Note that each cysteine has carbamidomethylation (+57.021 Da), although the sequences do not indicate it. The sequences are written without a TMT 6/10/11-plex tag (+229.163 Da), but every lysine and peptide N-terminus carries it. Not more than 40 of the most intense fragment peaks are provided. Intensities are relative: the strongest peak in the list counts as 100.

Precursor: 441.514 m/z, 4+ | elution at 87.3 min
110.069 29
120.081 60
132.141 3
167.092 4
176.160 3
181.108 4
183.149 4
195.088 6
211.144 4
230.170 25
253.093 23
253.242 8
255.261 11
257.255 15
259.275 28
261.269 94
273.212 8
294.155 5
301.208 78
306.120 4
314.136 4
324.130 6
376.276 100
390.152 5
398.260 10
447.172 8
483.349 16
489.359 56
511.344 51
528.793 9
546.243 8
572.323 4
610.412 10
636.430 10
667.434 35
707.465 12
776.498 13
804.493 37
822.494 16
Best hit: APIVGHHDAFLK, very strong
Mods: only the fixed ones
Elemental formula: C77[13C]8H133N19[15N]2O19
Monoisotopic mass: 1762.0296 Da
Share of listed intensity explained: 74%
Backbone bonds with an ion: 11 of 11
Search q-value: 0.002
Observed mass: 1762.027 Da
Residues whose order the peaks leave open: none
Fragment matches: 376.276: y1, 489.359: y2, 636.430: y3, 707.465: y4, 822.494: y5, 301.208: b1, 398.260: b2, 511.344: b3, 610.412: b4, 667.434: b5, 804.493: b6, 528.793: b8 2+, 273.212: a1, 483.349: a3, 776.498: a6, 167.092: internal GH-CO, 183.149: internal PI-CO, 195.088: internal GH, 211.144: internal PI, 253.093: internal HD, 294.155: internal VGH, 324.130: internal HDA, 390.152: internal HHD, 447.172: internal GHHD, 120.081: imm. F, 230.170: cleaved tag

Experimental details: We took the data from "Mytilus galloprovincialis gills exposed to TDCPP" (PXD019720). The sample under study is from Mytilus galloprovincialis. Experimental condition: run type: fraction series; material: gills; mixed conditions: control, solvent control (acetone) and TDCPP 10 µg/L at 7 and 28 days; extract: high pH reversed-phase peptide fraction; fraction: fraction 6. The digestion used trypsin. Data were collected on LTQ Orbitrap Elite.